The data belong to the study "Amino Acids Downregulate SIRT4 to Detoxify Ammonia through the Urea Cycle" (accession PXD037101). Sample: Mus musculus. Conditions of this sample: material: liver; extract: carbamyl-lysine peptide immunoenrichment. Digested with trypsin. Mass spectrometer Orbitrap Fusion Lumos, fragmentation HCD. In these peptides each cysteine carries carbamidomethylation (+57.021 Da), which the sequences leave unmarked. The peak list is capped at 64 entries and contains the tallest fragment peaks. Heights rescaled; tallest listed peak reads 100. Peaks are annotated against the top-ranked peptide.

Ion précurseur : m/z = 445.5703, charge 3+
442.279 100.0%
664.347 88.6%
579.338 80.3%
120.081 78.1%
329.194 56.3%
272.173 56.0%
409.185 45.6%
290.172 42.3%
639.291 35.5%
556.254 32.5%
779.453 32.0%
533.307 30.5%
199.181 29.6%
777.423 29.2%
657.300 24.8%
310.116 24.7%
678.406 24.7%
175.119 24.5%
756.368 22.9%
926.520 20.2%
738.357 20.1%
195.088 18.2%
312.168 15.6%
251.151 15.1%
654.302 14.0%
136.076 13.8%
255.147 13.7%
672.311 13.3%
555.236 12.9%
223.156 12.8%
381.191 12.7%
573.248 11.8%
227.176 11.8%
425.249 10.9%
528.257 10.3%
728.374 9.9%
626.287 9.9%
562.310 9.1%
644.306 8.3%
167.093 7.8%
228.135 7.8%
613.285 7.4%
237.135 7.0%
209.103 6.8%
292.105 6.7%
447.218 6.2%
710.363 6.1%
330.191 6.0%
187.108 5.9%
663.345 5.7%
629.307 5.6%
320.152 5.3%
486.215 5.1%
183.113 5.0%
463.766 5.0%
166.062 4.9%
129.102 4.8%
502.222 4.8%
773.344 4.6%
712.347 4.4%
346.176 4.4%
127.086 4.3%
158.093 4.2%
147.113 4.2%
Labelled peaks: 175.119 [y(1)], 272.173 [y(2)], 329.194 [y(3)], 442.279 [y(4)], 579.338 [y(5)], 290.172 [y(5)²⁺], 678.406 [y(6)], 779.453 [y(7)], 926.520 [y(8)], 463.766 [y(8)²⁺], 195.088 [b(2)], 310.116 [b(3)], 409.185 [b(4)], 556.254 [b(5)], 657.300 [b(6)], 756.368 [b(7)], 447.218 [b(8)²⁺], 158.093 [y(1)-NH3], 255.147 [y(2)-NH3], 312.168 [y(3)-NH3], 425.249 [y(4)-NH3], 562.310 [y(5)-NH3], 292.105 [b(3)-H2O], 639.291 [b(6)-H2O], 320.152 [b(6)-H2O²⁺], 738.357 [b(7)-H2O], 167.093 [a(2)], 381.191 [a(4)], 528.257 [a(5)], 629.307 [a(6)], 728.374 [a(7)], 223.156 [internal HL-CO], 237.135 [internal VH], 251.151 [internal HL], 120.081 [Imm-F]
ID: HGDVFTVHLGPR
Confidence: 99%
PTMs: none | Mass error: -0.0 ppm | Intensity explained: 71% | Bond coverage: 10 of 11 | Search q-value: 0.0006 | Residues the ladder does not order: H1-G2